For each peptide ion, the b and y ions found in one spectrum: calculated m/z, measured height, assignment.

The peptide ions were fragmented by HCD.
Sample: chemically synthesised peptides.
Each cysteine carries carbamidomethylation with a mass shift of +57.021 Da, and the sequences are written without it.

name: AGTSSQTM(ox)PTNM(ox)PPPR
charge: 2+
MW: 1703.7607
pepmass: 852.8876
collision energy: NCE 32
# Peak m/z,RelativeIntensity,annotation
129.066,8,b2
175.119,28,y1
230.114,64,b3
272.172,46,y2
317.146,42,b4
369.224,140,y3
404.178,44,b5
463.232,41,y8++
466.277,641,y4
532.236,31,b6
536.749,15,y9++
613.313,88,y5
633.284,42,b7
651.302,8,y11++
780.319,54,b8
828.403,49,y7
925.456,999,y8
1072.491,160,y9
1173.539,195,y10
1239.498,10,b12
1301.598,33,y11
1388.630,20,y12
1475.662,7,y13
$$$$

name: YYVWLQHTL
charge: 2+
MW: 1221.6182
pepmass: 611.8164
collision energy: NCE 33
# Peak m/z,RelativeIntensity,annotation
132.102,144,y1
327.134,999,b2
370.208,625,y3
426.202,119,b3
797.430,505,y6
896.499,349,y7
1059.562,91,y8
$$$$

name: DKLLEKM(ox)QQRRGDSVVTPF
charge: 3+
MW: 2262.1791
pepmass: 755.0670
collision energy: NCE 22
# Peak m/z,RelativeIntensity,annotation
166.086,12,y1
244.129,17,b2
263.139,833,y2
357.213,12,b3
364.187,123,y3
599.340,10,b5
807.923,50,b13++
832.930,27,y14++
897.452,30,y15++
900.973,29,b15++
950.507,227,b16++
953.994,62,y16++
1001.031,999,b17++
1010.536,73,y17++
$$$$

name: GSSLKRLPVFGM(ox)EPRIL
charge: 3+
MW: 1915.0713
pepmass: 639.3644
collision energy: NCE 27
# Peak m/z,RelativeIntensity,annotation
132.102,209,y1
145.061,98,b2
232.093,67,b3
245.186,73,y2
249.674,34,y4++
345.177,34,b4
371.732,77,b7++
416.223,41,y7++
420.259,66,b8++
469.793,416,b9++
489.758,218,y8++
498.340,999,y4
543.327,360,b10++
571.838,82,b11++
587.818,96,y10++
629.373,101,b6
645.355,118,b12++
709.877,497,b13++
722.411,251,y12++
742.457,156,b7
774.418,158,y6
786.458,437,y13++
831.439,449,y7
836.454,55,b15++
843.000,260,y14++
886.516,238,y15++
938.578,179,b9
978.508,487,y8
1077.576,58,y9
1085.647,58,b10
1174.629,46,y10
$$$$

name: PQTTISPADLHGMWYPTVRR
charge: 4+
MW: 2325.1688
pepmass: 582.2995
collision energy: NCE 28
# Peak m/z,RelativeIntensity,annotation
175.119,51,y1
226.119,336,b2
314.698,42,y5++
327.166,78,b3
428.214,48,b4
434.889,182,y10+++
472.584,189,y11+++
510.926,20,y12+++
541.298,42,b5
554.790,44,y8++
566.956,325,y14+++
583.300,999,y9++
595.967,298,y15+++
628.330,21,b6
633.661,44,y16+++
651.830,189,y10++
701.026,40,y18+++
708.372,103,y11++
765.885,139,y12++
801.404,72,y13++
849.930,468,y14++
893.446,468,y15++
911.447,69,b9
949.988,196,y16++
1000.512,45,y17++
$$$$

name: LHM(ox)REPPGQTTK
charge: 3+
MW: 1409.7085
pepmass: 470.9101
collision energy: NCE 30
# Peak m/z,RelativeIntensity,annotation
147.113,439,y1
248.160,223,y2
251.150,987,b2
277.647,60,b4++
342.168,425,b5++
349.208,86,y3
364.701,221,y7++
390.695,339,b6++
467.732,78,b8++
507.272,94,y9++
531.761,93,b9++
534.288,243,y5
580.790,999,y10++
582.285,132,b10++
631.341,579,y6
649.320,658,y11++
683.329,202,b5
728.394,458,y7
$$$$

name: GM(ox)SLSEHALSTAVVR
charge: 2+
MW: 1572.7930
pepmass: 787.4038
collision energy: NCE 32
# Peak m/z,RelativeIntensity,annotation
175.119,484,y1
205.064,181,b2
292.096,278,b3
405.180,182,b4
477.280,229,y9++
632.373,444,y6
641.859,249,y12++
685.375,456,y13++
745.457,618,y7
816.494,999,y8
953.553,740,y9
1082.595,408,y10
1169.627,852,y11
$$$$

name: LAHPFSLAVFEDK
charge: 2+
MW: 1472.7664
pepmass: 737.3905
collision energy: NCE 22
# Peak m/z,RelativeIntensity,annotation
147.113,48,y1
185.128,10,b2
262.140,108,y2
322.187,999,b3
391.182,31,y3
419.235,19,b8++
419.240,19,b4
538.251,72,y4
542.303,7,b10++
566.309,22,b5
576.800,69,y10++
637.319,21,y5
645.330,986,y11++
653.341,15,b6
680.848,93,y12++
708.356,34,y6
766.425,18,b7
821.440,21,y7
837.462,34,b8
908.472,41,y8
936.530,65,b9
1055.541,56,y9
1083.599,26,b10
1152.594,991,y10
1212.641,51,b11
1289.652,15,y11
1327.668,35,b12
$$$$

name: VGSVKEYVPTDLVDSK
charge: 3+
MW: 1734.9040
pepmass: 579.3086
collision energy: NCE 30
# Peak m/z,RelativeIntensity,annotation
147.113,229,y1
157.097,82,b2
234.145,363,y2
343.198,42,b4
349.172,125,y3
382.203,50,b7++
437.729,985,y8++
448.240,112,y4
471.293,52,b5
561.324,150,y5
600.335,189,b6
676.351,282,y6
746.898,53,y13++
763.398,845,b7
777.399,349,y7
862.467,642,b8
874.452,999,y8
$$$$

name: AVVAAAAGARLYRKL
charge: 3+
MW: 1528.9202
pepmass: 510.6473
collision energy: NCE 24
# Peak m/z,RelativeIntensity,annotation
132.102,2,y1
171.113,294,b2
260.197,1,y2
270.181,96,b3
341.218,37,b4
412.255,15,b5
419.748,1,b10++
460.295,3,y7++
483.293,7,b6
488.806,29,y8++
524.325,45,y9++
554.330,3,b7
559.843,113,y10++
579.361,1,y4
595.362,331,y11++
630.880,655,y12++
680.415,999,y13++
692.445,1,y5
729.949,7,y14++
$$$$

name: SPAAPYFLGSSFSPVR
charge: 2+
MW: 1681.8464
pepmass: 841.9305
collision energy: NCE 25
# Peak m/z,RelativeIntensity,annotation
175.119,15,y1
185.092,68,b2
256.129,404,b3
327.166,659,b4
371.240,53,y3
424.219,26,b5
458.272,43,y4
475.259,2,y9++
587.282,40,b6
605.341,25,y5
630.325,4,y11++
678.851,397,y12++
692.373,46,y6
714.370,156,y13++
734.351,52,b7
749.888,13,y14++
779.405,57,y7
798.414,71,y15++
836.426,295,y8
847.435,83,b8
904.456,17,b9
949.510,150,y9
991.488,13,b10
1078.520,7,b11
1096.579,111,y10
1225.589,8,b12
1259.642,63,y11
1312.621,13,b13
1356.695,999,y12
1427.732,61,y13
1498.769,48,y14
1508.742,5,b15
$$$$

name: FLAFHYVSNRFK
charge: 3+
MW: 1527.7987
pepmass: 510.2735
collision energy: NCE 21
# Peak m/z,RelativeIntensity,annotation
147.113,14,y1
261.160,156,b2
332.197,22,b3
390.197,5,b6++
525.778,51,y8++
564.325,8,y4
599.312,101,y9++
618.320,7,b10++
634.830,999,y10++
651.357,25,y5
691.372,177,y11++
750.426,14,y6
913.489,14,y7
$$$$

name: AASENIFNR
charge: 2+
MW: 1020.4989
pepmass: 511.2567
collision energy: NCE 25
# Peak m/z,RelativeIntensity,annotation
143.081,390,b2
175.119,71,y1
230.114,139,b3
289.162,181,y2
332.182,24,y5++
359.156,51,b4
396.704,25,y6++
436.230,999,y3
440.220,327,y7++
473.199,66,b5
475.738,109,y8++
549.314,328,y4
586.283,96,b6
663.357,794,y5
733.352,12,b7
792.400,291,y6
847.394,3,b8
879.432,923,y7
950.469,47,y8
$$$$